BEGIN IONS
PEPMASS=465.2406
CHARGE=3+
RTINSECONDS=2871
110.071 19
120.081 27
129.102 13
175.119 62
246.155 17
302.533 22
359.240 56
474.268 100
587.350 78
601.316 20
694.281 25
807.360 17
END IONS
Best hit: ETHGPDGIIDLAR
Confidence in the match: 99%
Modified residues: none
Molecular formula: C59H96N18O21
Calculated monoisotopic mass: 1392.6997 Da
Error: +0.2 ppm
Intensity explained: 82%
Bonds covered: 6 of 12
Stretches of unproven order: E1-G7
What each peak is: imm(H) = 110.071; y1 = 175.119; y2 = 246.155; y3 = 359.240; y4 = 474.268; y5 = 587.350; b7 = 694.281; b8 = 807.360

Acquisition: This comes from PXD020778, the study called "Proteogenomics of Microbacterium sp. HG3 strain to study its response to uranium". The biological source of the sample is Microbacterium sp. Conditions of this sample: strain: HG3. The sample was digested using trypsin. Recorded on Q Exactive HF.